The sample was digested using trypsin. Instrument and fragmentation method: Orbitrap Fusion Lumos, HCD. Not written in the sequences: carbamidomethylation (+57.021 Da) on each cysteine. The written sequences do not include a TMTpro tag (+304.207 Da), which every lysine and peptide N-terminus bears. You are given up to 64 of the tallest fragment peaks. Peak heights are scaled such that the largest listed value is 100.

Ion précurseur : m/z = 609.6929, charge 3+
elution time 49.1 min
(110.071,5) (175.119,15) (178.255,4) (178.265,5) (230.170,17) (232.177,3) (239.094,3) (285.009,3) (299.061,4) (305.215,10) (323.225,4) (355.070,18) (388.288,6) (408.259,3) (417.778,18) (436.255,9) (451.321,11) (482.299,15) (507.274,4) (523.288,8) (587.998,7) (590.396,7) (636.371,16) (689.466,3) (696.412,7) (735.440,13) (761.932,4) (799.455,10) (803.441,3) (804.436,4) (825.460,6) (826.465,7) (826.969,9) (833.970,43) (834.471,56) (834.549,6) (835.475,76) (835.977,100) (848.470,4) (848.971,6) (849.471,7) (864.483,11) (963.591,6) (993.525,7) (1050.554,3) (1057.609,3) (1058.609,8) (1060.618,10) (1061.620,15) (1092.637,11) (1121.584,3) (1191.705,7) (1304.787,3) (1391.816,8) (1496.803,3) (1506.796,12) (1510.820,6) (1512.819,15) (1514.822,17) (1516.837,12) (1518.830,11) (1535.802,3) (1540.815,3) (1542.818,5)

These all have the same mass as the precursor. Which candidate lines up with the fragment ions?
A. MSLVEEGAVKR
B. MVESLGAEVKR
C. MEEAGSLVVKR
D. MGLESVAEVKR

A: MSLVEEGAVKR. A count of matched b and y ions gives 18 for A, 9 for B, 6 for C and 6 for D.

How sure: 0.99
Assigned peaks: 417.78: y5^2, 636.37: b3, 175.12: y1, 482.30: y6^2, 735.44: b4, 1092.64: y7, 864.48: b5, 305.22: cleaved tag, 436.26: b1, 523.29: b2, 1391.82: y10, 696.41: y10^2, 1191.71: y8, 993.53: b6, 590.40: y2-NH3, 963.59: y6, 834.55: y5, 689.47: y3-NH3, 1304.79: y9, 1050.55: b7, 1121.58: b8, 408.26: a1